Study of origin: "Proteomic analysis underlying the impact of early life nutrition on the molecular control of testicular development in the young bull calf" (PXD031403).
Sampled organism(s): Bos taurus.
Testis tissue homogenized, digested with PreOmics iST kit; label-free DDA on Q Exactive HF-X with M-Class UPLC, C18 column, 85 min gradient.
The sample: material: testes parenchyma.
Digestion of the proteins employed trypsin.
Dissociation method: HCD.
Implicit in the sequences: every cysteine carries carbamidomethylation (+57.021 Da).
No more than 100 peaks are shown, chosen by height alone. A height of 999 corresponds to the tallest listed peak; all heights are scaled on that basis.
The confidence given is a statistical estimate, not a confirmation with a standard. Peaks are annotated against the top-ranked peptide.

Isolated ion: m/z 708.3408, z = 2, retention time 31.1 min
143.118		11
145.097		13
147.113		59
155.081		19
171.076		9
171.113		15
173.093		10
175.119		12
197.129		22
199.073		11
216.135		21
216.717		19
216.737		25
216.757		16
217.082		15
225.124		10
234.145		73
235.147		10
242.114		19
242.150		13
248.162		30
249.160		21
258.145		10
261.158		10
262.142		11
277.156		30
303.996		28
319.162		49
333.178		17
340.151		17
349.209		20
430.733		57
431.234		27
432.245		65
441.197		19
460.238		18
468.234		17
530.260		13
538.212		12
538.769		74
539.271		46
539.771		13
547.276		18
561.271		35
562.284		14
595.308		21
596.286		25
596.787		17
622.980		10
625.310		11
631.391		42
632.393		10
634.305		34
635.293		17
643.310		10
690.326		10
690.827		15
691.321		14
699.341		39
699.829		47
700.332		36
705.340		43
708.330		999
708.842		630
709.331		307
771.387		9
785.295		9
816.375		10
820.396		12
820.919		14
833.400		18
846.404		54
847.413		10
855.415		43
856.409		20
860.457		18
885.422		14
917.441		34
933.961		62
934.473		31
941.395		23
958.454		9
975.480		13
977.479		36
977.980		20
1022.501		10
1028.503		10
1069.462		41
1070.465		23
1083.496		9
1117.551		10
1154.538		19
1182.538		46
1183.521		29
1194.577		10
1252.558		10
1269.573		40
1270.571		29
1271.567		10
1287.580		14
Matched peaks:
| m/z | ion |
|---|---|
| 147.113 | y1 +K |
| 234.145 | y2 +S |
| 631.391 | y5 +RQL |
| 860.457 | y7 +ND |
| 430.733 | y7^2 |
| 975.480 | y8 +D |
| 538.769 | y9^2 +T |
| 596.286 | y10^2 +D |
| 225.124 | b2 +(-17.03)-QI |
| 340.151 | b3 +D |
| 441.197 | b4 +T |
| 785.295 | b7 +DND |
| 941.395 | b8 +R |
| 1069.462 | b9 +Q |
| 1182.538 | b10 +L |
| 1269.573 | b11 +S |
| 635.293 | b11^2 |
| 216.135 | y2-18 |
| 958.454 | y8-17 |
| 530.260 | y9-17^2 |
| 538.212 | b5-18 |
| 197.129 | a2 |
| 1154.538 | a10 |
| 699.341 | p-18^2 |
| 699.829 | p-17^2 |
| 235.147 | y2 13C |
| 431.234 | y7^2 13C |
| 539.271 | y9^2 13C |
| 539.771 | y9^2 13C2 |
| 596.787 | y10^2 13C |
| 632.393 | y5 13C |
| 700.332 | p-17^2 13C |
| 1070.465 | b9 13C |
| 1270.571 | b11 13C |
| 1271.567 | b11 13C2 |
Possible sequences:
- (-17.03)-QIDTDNDRQLSK (confidence 99%)
Modified residues: cyclisation to pyroglutamate on the N-terminus; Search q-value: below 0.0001; Observed mass: 1414.667 Da; Order not fixed by the main ion series: Q1-I2, N6-D7